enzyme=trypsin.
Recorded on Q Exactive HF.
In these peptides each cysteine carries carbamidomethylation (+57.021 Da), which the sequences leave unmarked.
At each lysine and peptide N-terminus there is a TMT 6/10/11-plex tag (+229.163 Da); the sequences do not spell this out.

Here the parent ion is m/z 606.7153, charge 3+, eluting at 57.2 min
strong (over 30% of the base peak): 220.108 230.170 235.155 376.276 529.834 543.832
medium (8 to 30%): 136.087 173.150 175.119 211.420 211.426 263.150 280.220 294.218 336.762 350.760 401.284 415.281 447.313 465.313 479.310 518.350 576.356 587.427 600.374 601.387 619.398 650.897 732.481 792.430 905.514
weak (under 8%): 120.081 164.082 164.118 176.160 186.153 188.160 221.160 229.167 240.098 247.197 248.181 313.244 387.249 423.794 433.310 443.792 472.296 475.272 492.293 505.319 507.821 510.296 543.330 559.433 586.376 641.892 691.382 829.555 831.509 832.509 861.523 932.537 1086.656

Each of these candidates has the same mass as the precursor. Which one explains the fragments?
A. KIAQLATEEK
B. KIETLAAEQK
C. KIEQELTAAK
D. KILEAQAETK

KIEQELTAAK, candidate C. Matching b and y ions: 5 for A, 6 for B, 16 for C and 4 for D.

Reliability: 99%
Annotation: y1 +K = 376.276, y2 +A = 447.313, y3 +A = 518.350, y4 +T = 619.398, y5 +L = 732.481, y6 +E = 861.523, b1 +K = 587.427, b1 2+ = 294.218, b2 2+ +I = 350.760, b3 +E = 829.555, b3 2+ = 415.281, b4 2+ +Q = 479.310, b5 +E = 1086.656, b5 2+ = 543.832, b6 2+ +L = 600.374, b7 2+ +T = 650.897, y4-H2O = 601.387, b7-H2O 2+ = 641.892, a1 = 559.433, whole tag = 230.170